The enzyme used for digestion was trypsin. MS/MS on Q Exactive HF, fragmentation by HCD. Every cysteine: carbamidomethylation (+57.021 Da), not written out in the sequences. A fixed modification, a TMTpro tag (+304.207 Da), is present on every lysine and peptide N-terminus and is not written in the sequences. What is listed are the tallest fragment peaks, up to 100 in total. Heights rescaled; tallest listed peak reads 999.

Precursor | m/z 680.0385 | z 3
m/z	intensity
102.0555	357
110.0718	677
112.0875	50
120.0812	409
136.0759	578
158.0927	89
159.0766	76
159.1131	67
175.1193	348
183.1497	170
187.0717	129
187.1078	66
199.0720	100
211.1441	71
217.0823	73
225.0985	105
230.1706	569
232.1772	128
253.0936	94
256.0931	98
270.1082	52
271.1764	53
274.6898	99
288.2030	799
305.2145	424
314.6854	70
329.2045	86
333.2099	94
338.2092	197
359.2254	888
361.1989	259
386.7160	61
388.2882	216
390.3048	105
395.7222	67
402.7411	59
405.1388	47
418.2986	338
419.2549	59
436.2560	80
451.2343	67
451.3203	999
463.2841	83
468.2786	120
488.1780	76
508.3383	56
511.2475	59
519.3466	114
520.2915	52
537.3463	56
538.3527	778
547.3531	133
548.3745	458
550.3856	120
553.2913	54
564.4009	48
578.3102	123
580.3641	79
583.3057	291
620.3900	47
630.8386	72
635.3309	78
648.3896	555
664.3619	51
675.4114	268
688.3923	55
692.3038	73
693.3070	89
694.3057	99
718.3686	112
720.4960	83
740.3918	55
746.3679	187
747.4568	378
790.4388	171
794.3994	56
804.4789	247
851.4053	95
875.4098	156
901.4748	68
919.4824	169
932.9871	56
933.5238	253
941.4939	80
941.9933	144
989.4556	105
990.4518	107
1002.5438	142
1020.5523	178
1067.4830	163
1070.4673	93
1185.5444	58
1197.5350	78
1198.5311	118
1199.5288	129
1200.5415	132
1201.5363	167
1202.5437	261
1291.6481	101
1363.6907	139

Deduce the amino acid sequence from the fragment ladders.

Precursor (3+) at m/z 680.0385: neutral mass 2037.094 Da.

y series from the C-terminal end, starting value H2O + H+ (19.018):
y1 451.3203: +432.3025 = K(+304.21)
y2 538.3527: +87.0324 = S
y3 675.4114: +137.0587 = H
y4 790.4388: +115.0274 = D
y5 919.4824: +129.0436 = E
y 1291.6481: +372.1657 = perhaps W + W
Intact peptide (MH+) less the final y ion: 746.45 = a stretch of undetermined residues

b ladder (N-terminus first), start = proton (1.007):
b1 418.2986: +417.2913 = L/I with the terminal +304.21
b2 519.3466: +101.0480 = T
b3 648.3896: +129.0430 = E
b4 747.4568: +99.0672 = V
b5 804.4789: +57.0221 = G
b6 933.5238: +129.0449 = E
b7 1020.5523: +87.0285 = S
b 1363.6907: +343.1384 = a stretch of undetermined residues
Beyond the last b ion, up to the whole peptide (MH+, less water): 656.40 = a stretch of undetermined residues

Given the precursor mass, the b ion at 1020.5523 and the y ion at 919.4824 break bonds that are 99.07 apart: V

Result: ITEVGESVEDHSK, 2037.088 Da (calculated). Caveat: nothing in these steps tells L from I.

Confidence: firm
Interpreted peaks: E immonium 102.0555 | H immonium 110.0718 | intact tag 305.2145 | y3-H2O 2+ 329.2045 | y3 2+ 338.2092 | y4-H2O 2+ 386.7160 | a1 390.3048 | y4 2+ 395.7222 | b1 418.2986 | y5-H2O 2+ 451.2343 | y1 451.3203 | b2 519.3466 | y2 538.3527 | y7 2+ 553.2913 | a3 620.3900 | b3 648.3896 | y3 675.4114 | b4 747.4568 | y4 790.4388 | b12 2+ 794.3994 | b5 804.4789 | y5-H2O 901.4748 | y5 919.4824 | b6 933.5238 | b7-H2O 1002.5438 | b7 1020.5523 | y9 1291.6481 | b10 1363.6907